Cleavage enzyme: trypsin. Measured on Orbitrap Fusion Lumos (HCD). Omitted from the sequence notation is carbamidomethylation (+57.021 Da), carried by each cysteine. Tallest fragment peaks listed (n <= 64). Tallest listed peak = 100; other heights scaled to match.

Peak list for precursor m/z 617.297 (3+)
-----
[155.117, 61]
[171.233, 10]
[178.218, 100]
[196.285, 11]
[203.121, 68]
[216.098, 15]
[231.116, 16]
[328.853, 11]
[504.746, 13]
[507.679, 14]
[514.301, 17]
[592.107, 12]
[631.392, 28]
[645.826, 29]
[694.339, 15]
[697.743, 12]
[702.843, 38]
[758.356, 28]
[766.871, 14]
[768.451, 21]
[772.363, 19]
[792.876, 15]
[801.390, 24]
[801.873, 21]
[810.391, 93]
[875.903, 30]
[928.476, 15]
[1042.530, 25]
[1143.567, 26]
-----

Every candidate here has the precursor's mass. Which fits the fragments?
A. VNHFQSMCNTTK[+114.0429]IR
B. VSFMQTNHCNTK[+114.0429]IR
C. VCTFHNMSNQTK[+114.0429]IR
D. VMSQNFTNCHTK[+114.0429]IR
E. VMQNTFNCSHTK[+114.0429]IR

Answer: D

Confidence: 99%
Annotated peaks:
mz,ion
203.121,a2
216.098,internal SQ
231.116,b2
631.392,y4
645.826,y9²⁺
694.339,y10-NH3²⁺
702.843,y10²⁺
758.356,y11-NH3²⁺
766.871,y11²⁺
768.451,y5
801.390,y12-H2O²⁺
801.873,y12-NH3²⁺
810.391,y12²⁺
875.903,y13²⁺
928.476,y6
1042.530,y7
1143.567,y8